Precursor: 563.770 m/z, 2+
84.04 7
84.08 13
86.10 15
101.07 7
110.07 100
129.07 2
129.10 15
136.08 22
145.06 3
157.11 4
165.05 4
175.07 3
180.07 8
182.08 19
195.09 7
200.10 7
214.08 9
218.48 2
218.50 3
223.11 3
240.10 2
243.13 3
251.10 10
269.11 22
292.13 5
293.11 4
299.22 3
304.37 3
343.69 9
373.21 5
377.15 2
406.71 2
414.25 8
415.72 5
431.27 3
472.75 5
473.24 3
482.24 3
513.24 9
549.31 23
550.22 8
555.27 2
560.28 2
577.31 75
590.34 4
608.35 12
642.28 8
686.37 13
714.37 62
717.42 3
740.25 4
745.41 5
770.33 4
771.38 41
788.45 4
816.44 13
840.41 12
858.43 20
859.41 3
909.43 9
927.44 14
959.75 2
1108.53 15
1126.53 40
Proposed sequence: RSLGYHGSSY (near certain)
Mods: none; Chemical formula: C49H71N15O16; Bonds covered: 5 of 9; Source protein: Nuclear receptor corepressor 2 (NCOR2, Q9Y618); Residues whose order the peaks leave open: R1-G4, G7-S8
Peak annotations: {"182.08": "y1", "269.11": "y2", "550.22": "y5", "414.25": "b4", "577.31": "b5", "714.37": "b6", "858.43": "b8", "251.10": "y2-H2O", "560.28": "b5-NH3", "840.41": "b8-H2O", "927.44": "b9-H2O", "549.31": "a5", "686.37": "a6", "1126.53": "parent", "145.06": "int GS", "175.07": "int SS", "195.09": "int HG", "86.10": "imm(L/I)", "110.07": "imm(H)", "136.08": "imm(Y)"}

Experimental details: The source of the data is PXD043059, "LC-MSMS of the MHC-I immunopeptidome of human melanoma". Organism of origin: Homo sapiens. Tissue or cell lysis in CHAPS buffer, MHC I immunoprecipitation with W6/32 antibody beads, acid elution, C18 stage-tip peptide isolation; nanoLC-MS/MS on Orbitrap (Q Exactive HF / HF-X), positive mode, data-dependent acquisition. Keep in mind that nobody digested this sample with a protease before measuring it.